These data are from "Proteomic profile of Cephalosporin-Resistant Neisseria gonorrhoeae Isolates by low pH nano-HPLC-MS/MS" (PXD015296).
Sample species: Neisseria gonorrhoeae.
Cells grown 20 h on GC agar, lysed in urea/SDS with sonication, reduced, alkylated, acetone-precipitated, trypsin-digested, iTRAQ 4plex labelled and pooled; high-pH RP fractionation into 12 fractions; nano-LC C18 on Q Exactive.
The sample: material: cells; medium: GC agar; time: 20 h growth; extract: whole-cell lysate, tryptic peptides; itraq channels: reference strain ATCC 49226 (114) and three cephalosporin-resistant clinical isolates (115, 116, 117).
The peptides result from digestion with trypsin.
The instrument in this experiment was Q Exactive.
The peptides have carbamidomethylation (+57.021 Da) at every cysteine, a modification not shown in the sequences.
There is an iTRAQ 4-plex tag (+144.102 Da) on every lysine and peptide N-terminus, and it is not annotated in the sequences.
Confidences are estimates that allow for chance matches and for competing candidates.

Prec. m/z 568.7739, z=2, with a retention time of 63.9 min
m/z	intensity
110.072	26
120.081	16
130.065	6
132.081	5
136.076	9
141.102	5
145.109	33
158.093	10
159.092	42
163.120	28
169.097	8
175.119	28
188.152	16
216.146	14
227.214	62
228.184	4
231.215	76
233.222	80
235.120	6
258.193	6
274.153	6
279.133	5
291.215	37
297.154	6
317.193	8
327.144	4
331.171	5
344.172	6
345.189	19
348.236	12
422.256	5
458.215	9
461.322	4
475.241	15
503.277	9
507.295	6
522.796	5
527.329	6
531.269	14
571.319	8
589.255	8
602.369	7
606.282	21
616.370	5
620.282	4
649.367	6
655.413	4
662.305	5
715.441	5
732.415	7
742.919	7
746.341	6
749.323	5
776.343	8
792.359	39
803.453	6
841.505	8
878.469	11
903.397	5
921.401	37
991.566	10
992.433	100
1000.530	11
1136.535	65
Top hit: AEWMGGWR, firm
Precursor error: -2.0 ppm
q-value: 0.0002
Source protein: DNA repair protein RecO (recO, Q9ZHY2)
Location: 76-83
Observed mass: 1135.533 Da
Identified fragments:
175.119 → y1
475.241 → y4
606.282 → y5
792.359 → y6
921.401 → y7
216.146 → b1
345.189 → b2
531.269 → b3
662.305 → b4
158.093 → y1-17
344.172 → y2-17
458.215 → y4-17
589.255 → y5-17
903.397 → y7-18
188.152 → a1
317.193 → a2
503.277 → a3
1136.535 → p
159.092 → imm W
145.109 → tag ion